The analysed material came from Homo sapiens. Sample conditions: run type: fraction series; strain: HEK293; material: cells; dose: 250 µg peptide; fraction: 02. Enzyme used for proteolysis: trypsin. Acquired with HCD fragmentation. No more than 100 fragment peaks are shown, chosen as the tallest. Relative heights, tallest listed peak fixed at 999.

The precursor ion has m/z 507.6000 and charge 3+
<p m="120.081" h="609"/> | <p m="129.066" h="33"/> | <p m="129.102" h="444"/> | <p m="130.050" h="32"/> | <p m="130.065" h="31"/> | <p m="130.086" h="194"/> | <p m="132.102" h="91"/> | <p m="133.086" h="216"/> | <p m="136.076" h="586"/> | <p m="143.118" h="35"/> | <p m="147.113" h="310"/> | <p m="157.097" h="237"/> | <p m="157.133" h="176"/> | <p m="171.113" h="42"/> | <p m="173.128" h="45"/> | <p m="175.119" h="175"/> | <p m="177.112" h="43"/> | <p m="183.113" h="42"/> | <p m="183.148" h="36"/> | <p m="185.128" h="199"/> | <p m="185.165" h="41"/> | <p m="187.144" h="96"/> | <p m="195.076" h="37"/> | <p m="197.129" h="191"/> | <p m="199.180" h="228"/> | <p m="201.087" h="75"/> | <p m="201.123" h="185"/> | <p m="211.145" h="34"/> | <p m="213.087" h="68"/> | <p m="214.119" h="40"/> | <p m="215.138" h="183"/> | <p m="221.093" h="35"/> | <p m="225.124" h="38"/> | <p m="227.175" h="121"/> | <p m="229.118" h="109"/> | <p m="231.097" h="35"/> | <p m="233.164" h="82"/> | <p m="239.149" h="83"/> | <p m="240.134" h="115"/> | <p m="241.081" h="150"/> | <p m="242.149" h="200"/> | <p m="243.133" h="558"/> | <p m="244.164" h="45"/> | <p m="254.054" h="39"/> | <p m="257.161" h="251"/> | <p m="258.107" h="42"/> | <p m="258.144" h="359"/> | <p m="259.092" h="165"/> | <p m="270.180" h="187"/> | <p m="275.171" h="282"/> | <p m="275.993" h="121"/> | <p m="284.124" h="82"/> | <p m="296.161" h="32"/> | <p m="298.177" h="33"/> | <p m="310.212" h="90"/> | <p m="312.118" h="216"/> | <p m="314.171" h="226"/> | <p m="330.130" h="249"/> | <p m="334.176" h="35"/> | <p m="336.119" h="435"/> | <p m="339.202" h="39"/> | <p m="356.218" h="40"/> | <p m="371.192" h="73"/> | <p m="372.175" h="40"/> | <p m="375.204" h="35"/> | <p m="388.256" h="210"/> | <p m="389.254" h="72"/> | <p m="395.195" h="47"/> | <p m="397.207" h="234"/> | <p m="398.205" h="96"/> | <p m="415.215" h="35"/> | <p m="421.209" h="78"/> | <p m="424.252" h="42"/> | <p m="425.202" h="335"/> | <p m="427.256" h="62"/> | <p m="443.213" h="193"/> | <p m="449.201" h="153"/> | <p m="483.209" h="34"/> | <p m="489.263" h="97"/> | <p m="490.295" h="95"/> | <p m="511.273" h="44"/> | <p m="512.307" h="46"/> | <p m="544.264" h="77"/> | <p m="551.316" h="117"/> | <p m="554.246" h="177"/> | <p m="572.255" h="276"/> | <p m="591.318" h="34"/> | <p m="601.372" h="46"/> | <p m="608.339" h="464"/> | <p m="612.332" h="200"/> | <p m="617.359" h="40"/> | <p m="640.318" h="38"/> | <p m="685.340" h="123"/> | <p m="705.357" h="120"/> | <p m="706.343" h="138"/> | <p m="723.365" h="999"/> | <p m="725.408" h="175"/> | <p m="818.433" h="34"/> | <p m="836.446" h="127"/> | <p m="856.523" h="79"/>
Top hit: EEALELIN[Deamidated]GYIQK
Match probability: 0.99
Calculated monoisotopic mass: 1519.7770 Da | Matched intensity: 52% | Backbone bonds with an ion: 11 of 12 | Protein's organism: Homo sapiens | Observed mass: 1519.778 Da | Order not shown by the fragments: none
Fragment ions:
129.102: y1-H2O
130.086: y1-NH3
136.076: Imm-Y
147.113: y1
231.097: a2
241.081: b2-H2O
257.161: y2-H2O
258.144: y2-NH3
259.092: b2
275.171: y2
296.161: y5-NH3++
312.118: b3-H2O
314.171: int EAL
330.130: b3
334.176: int GYI
336.119: int N[Deamidated]GY
356.218: int LEL
388.256: y3
415.215: a4
425.202: b4-H2O
427.256: int ALEL
443.213: b4
449.201: int IN[Deamidated]GY
544.264: a5
551.316: y4
554.246: b5-H2O
572.255: b5
591.318: y5-NH3
608.339: y5
685.340: b6
706.343: y6-NH3
723.365: y6
836.446: y7